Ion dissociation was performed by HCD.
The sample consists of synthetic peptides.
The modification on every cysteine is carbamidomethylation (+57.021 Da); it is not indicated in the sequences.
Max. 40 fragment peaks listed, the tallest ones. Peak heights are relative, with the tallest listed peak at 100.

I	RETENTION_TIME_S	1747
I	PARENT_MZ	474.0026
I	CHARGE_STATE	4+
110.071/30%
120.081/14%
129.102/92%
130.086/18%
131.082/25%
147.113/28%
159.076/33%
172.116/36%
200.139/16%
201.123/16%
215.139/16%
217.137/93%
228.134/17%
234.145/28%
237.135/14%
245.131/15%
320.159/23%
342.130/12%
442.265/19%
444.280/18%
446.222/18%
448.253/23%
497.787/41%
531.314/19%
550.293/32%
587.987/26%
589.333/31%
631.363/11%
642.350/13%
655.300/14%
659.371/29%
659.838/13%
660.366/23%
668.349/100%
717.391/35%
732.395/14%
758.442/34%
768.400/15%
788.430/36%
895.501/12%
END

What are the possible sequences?
MLNAKPEDVHVQSPLSK
Chance of being right: 99%

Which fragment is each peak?
imm H	110.071
y1-H2O	129.102
y1-NH3	130.086
y1	147.113
internal AK	200.139
internal LS	201.123
a2	217.137
internal LN	228.134
y2	234.145
internal VH	237.135
b2	245.131
internal PED	342.130
y4	444.280
y8²⁺	448.253
y9²⁺	497.787
y5	531.314
y15³⁺	550.293
y16³⁺	587.987
y6-NH3	642.350
y6	659.371
y12-NH3²⁺	659.838
y12²⁺	668.349
y13²⁺	732.395
y7	758.442
y8	895.501

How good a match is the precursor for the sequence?
Error in ppm: -0.7 (calculated m/z 474.0029).

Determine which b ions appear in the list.
b2.